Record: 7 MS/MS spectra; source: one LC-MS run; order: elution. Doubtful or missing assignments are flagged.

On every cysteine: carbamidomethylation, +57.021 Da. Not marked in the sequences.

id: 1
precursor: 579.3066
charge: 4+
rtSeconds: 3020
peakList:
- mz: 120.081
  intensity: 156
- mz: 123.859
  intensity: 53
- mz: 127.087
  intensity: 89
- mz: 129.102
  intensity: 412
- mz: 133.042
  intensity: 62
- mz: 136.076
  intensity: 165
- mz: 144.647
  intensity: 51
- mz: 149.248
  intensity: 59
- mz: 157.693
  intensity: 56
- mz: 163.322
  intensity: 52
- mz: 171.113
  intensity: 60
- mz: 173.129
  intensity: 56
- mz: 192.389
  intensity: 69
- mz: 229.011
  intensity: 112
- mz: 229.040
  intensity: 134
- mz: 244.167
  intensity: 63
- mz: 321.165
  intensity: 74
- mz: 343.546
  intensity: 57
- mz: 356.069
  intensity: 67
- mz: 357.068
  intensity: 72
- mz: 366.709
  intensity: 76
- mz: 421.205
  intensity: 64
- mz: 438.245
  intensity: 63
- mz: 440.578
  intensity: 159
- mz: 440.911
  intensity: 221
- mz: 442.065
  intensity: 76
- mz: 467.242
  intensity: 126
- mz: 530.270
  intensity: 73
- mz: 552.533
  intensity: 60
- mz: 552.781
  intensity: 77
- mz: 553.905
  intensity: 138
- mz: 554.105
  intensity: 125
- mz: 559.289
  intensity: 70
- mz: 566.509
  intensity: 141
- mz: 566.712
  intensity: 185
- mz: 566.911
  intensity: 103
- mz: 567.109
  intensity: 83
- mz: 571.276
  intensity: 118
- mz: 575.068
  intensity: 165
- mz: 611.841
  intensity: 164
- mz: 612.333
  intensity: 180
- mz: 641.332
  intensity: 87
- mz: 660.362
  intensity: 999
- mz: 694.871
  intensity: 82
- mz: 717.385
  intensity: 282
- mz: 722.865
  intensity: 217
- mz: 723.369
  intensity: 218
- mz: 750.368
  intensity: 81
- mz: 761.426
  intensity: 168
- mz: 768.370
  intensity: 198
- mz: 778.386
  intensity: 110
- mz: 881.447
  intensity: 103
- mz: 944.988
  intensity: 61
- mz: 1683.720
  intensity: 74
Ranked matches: {"KYGQFSGLNPGGRPITPPRNSA": "60%"}
What each peak is: 641.33 is y6; 611.84 is y12²⁺; 660.36 is y13²⁺; 440.58 is y13³⁺; 717.39 is y14²⁺; 768.37 is b7; 881.45 is b8; 750.37 is b7-H2O; 120.08 is immonium F; 136.08 is immonium Y; 440.91 is y13³⁺ iso1

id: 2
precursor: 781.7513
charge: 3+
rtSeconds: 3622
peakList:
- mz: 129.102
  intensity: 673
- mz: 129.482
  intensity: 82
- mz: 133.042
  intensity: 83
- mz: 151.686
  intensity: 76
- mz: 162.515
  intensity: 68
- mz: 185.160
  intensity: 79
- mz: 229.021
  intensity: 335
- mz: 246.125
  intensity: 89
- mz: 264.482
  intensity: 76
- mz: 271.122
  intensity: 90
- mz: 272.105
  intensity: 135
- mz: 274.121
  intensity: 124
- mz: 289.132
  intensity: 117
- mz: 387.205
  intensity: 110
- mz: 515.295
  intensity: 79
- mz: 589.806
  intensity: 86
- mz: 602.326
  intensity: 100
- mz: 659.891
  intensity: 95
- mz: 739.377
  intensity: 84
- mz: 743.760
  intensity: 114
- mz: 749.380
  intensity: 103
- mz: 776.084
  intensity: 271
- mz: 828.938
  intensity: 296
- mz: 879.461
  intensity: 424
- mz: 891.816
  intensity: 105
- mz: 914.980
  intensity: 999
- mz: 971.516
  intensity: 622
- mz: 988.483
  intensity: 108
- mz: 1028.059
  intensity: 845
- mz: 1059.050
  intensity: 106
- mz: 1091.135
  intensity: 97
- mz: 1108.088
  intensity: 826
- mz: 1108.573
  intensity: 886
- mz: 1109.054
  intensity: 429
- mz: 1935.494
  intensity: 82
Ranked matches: {"KCLIATGGTPRSLSAIDRAGAEV": "90%"}
Share of listed intensity explained: 59%
What each peak is: 602.33 is y6; 828.94 is y17²⁺; 879.46 is y18²⁺; 914.98 is y19²⁺; 971.52 is y20²⁺; 1028.06 is y21²⁺; 1108.09 is y22²⁺; 289.13 is b2; 515.30 is b4; 271.12 is b2-H2O; 272.11 is b2-NH3; 776.08 is prec-NH3³⁺; 246.13 is internal-CL-CO; 274.12 is internal-CL; 387.21 is internal-CLI; 133.04 is immonium C(cam)

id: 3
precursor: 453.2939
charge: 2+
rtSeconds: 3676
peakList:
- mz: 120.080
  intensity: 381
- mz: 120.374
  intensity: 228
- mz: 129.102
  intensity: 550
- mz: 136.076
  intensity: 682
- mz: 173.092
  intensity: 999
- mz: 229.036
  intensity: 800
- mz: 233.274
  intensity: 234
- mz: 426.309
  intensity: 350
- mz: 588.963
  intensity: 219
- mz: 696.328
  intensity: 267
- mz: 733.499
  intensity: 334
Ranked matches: {"KVVVPPLPG": "90%"}
Share of listed intensity explained: 33%
What each peak is: 173.09 is y2; 426.31 is b4; 733.50 is b7

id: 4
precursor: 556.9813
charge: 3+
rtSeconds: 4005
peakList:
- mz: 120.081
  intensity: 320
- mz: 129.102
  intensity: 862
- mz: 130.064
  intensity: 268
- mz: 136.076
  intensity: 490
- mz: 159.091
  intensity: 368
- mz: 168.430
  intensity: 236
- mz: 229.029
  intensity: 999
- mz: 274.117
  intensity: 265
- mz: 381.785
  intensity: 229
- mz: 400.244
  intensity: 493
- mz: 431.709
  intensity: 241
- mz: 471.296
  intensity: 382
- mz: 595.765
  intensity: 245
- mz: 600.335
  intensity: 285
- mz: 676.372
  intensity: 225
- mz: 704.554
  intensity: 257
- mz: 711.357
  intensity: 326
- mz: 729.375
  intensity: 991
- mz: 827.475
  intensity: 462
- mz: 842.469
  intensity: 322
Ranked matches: {"KKSPLSWIEEKGPGL": "90%"}
Share of listed intensity explained: 52%
What each peak is: 471.30 is y5; 600.34 is y6; 729.38 is y7; 842.47 is y8; 129.10 is b2²⁺; 827.48 is b7; 711.36 is y7-H2O; 274.12 is internal-SW; 159.09 is immonium W

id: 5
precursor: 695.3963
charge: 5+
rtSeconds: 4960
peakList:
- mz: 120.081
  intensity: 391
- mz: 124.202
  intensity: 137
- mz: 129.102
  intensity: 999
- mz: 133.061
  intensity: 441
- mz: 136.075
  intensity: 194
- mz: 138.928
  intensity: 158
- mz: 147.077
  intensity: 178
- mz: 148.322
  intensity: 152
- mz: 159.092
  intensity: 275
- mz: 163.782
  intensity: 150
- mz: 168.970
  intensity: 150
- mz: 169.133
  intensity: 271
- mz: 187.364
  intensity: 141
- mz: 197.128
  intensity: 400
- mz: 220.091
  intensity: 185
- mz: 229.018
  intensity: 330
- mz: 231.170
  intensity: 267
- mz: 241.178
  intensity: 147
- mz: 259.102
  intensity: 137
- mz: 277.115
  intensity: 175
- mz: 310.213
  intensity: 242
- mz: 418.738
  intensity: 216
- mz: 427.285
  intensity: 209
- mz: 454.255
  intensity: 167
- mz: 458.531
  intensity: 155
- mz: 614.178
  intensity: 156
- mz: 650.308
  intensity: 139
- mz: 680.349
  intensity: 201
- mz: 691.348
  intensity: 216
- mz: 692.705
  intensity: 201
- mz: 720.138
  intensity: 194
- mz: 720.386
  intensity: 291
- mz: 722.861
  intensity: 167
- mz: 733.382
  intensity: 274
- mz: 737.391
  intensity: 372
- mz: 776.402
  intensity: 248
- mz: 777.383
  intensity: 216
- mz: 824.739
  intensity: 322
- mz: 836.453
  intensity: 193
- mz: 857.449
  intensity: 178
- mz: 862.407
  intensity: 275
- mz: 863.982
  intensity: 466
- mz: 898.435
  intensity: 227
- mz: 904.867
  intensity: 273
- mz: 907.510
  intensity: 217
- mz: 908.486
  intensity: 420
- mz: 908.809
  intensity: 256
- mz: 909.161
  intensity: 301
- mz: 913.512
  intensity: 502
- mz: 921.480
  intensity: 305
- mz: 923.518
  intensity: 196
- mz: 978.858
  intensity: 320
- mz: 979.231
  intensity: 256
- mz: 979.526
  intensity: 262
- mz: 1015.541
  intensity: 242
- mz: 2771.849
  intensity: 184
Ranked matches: {"KVHDSAVVAPVKNQGPVVPESVKNQDPILPVLV": "90%"}
Share of listed intensity explained: 23%
What each peak is: 231.17 is y2; 427.29 is y4; 737.39 is b7; 836.45 is b8; 418.74 is b8²⁺; 907.51 is b9; 454.26 is b9²⁺; 863.98 is b17²⁺; 913.51 is b18²⁺; 908.49 is b26³⁺; 310.21 is internal-LPV

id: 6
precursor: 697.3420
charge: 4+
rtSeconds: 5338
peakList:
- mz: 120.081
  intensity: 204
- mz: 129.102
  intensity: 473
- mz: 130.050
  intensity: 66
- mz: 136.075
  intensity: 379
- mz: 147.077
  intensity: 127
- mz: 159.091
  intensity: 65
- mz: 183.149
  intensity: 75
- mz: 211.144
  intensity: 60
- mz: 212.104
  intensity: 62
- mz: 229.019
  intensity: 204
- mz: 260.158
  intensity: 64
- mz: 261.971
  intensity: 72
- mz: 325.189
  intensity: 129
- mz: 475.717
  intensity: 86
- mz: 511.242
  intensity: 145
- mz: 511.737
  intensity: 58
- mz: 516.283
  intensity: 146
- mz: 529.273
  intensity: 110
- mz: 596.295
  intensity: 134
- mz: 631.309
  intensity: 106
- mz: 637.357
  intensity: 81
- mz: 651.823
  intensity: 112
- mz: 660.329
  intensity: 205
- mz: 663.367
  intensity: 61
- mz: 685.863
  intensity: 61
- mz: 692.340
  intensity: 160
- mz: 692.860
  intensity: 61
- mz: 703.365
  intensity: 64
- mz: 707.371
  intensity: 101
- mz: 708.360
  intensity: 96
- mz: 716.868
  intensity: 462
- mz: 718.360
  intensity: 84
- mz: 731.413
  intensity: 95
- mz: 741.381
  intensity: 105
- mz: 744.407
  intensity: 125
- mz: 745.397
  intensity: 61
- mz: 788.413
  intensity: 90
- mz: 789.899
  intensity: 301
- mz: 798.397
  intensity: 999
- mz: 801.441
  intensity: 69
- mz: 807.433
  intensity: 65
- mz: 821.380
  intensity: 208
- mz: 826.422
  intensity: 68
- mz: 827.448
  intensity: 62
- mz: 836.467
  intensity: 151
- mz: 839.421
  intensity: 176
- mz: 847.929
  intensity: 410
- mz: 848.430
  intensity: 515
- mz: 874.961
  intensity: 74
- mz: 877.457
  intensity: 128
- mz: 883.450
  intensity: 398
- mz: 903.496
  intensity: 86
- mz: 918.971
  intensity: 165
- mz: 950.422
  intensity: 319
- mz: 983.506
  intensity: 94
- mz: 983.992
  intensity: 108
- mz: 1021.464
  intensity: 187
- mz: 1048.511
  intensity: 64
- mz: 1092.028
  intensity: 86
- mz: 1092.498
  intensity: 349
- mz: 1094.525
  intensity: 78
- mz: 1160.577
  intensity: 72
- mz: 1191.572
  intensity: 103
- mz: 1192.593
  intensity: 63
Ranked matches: {"KGQNTYEEAAVYIQRQFEDLNRN": "99%"}
Share of listed intensity explained: 65%
What each peak is: 516.28 is y4; 631.31 is y5; 660.33 is y10²⁺; 716.87 is y11²⁺; 847.93 is y13²⁺; 883.45 is y14²⁺; 918.97 is y15²⁺; 983.51 is y16²⁺; 529.27 is b5; 692.34 is b6; 821.38 is b7; 950.42 is b8; 475.72 is b8²⁺; 1021.46 is b9; 511.24 is b9²⁺; 1092.50 is b10; 1191.57 is b11; 596.30 is b11²⁺; 798.40 is b14²⁺; 1192.59 is b20²⁺; 651.82 is y10-NH3²⁺; 708.36 is y11-NH3²⁺; 789.90 is y12-NH3²⁺; 839.42 is y13-NH3²⁺; 120.08 is immonium F; 136.08 is immonium Y; 848.43 is y13²⁺ iso1

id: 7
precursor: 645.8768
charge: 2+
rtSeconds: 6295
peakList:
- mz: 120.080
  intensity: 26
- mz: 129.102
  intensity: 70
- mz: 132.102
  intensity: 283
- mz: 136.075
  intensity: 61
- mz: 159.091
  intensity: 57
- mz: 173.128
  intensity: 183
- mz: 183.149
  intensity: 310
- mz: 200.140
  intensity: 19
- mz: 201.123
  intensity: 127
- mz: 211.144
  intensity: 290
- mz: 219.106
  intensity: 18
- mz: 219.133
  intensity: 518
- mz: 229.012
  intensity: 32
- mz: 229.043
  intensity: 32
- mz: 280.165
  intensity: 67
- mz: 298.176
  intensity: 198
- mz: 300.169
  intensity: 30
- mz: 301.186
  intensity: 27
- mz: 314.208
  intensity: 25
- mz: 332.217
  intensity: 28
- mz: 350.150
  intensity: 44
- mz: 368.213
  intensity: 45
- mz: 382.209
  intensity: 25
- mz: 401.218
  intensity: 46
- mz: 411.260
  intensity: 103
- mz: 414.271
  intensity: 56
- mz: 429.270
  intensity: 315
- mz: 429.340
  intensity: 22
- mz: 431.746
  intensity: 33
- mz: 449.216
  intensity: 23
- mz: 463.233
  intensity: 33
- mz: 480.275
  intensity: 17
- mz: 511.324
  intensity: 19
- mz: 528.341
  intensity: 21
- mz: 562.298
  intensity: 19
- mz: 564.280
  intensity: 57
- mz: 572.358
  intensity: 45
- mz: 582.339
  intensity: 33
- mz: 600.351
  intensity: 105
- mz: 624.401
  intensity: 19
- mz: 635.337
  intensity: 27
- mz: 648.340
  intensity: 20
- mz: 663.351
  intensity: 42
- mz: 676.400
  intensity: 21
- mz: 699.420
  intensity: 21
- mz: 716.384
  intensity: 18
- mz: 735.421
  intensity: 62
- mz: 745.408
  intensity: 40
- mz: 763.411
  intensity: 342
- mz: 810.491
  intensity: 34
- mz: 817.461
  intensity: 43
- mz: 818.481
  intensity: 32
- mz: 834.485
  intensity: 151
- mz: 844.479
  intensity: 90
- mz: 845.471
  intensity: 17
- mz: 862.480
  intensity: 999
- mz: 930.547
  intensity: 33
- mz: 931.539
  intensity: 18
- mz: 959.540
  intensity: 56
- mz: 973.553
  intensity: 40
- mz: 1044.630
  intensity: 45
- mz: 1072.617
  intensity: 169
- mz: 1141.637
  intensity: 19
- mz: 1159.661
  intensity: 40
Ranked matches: {"KATLWYVPLSL": "99%"}
Share of listed intensity explained: 85%
What each peak is: 132.10 is y1; 219.13 is y2; 332.22 is y3; 429.27 is y4; 528.34 is y5; 200.14 is b2; 301.19 is b3; 414.27 is b4; 600.35 is b5; 763.41 is b6; 382.21 is b6²⁺; 862.48 is b7; 431.75 is b7²⁺; 959.54 is b8; 480.28 is b8²⁺; 1072.62 is b9; 1159.66 is b10; 201.12 is y2-H2O; 314.21 is y3-H2O; 411.26 is y4-H2O; 582.34 is b5-H2O; 745.41 is b6-H2O; 844.48 is b7-H2O; 1141.64 is b10-H2O; 572.36 is a5; 735.42 is a6; 834.49 is a7; 931.54 is a8; 183.15 is internal-PL-CO; 211.14 is internal-PL; 280.17 is internal-PLS-H2O; 298.18 is internal-PLS; 300.17 is internal-LW; 350.15 is internal-WY; 401.22 is internal-TLW; 449.22 is internal-WYV; 463.23 is internal-LWY; 562.30 is internal-LWYV; 564.28 is internal-TLWY; 136.08 is immonium Y; 159.09 is immonium W

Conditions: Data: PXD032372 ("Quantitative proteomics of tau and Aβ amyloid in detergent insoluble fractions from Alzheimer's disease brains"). This sample is of Homo sapiens origin. For digestion, Lys-N was used. Setup: Orbitrap Eclipse, HCD.